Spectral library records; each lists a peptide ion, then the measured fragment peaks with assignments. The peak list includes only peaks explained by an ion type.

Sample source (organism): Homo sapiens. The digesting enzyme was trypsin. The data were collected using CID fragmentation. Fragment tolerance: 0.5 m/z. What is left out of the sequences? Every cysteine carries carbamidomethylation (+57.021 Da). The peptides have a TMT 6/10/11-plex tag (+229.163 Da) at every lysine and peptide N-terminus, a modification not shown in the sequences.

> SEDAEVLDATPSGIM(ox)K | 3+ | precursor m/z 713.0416
376.04: 13 = y1
439.40: 49 = y6++
523.34: 9 = y2
545.08: 8 = b8++
580.18: 34 = b9++
630.76: 100 = b10++
632.31: 7 = b4
636.35: 6 = y3
670.09: 7 = b11-H2O++
688.49: 23 = y11++
693.07: 19 = y4
707.00: 24 = p-H2O+++
807.86: 26 = b14++
877.32: 56 = y6
878.17: 12 = y6 M+1
1159.26: 6 = b9
1260.35: 26 = b10
1261.33: 9 = b10 M+1
Estimated confidence: 0.99